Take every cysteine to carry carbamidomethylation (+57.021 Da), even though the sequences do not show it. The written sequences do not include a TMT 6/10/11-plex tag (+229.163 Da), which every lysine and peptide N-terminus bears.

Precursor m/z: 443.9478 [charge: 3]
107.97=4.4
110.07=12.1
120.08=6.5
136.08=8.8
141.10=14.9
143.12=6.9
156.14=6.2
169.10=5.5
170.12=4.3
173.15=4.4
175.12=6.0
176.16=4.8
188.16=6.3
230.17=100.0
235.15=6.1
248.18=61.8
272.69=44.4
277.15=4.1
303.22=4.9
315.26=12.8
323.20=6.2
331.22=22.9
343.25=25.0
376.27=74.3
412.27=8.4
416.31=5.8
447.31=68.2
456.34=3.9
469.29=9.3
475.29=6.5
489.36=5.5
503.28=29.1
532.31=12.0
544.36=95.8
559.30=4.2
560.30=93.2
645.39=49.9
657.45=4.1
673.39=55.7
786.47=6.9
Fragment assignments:
376.27,y1
447.31,y2
544.36,y3
272.69,y3++
657.45,y4
343.25,b1
503.28,b2
560.30,b3
673.39,b4
786.47,b5
315.26,a1
475.29,a2
532.31,a3
645.39,a4
141.10,internal PA-CO
169.10,internal PA
230.17,intact tag
Proposed peptides:
#1 LCGILPAK - 99%
Elemental formula: C55[13C]8H110N12[15N]2O14S | Precursor error: -3.0 ppm | Share of listed intensity explained: 77% | Protein: Nucleoplasmin-3 (Npm3, Q9CPP0) | Neutral mass: 1328.822 Da

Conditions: The sample was prepared from Mus musculus. Sample conditions: material: CD4+ T cell blasts; extract: streptavidin affinity purification; mixed: p110δ-AviTag vs control pull-down, unstimulated vs TCR-stimulated. The digesting enzyme was trypsin. Note that the data were acquired on Q Exactive Plus with HCD fragmentation.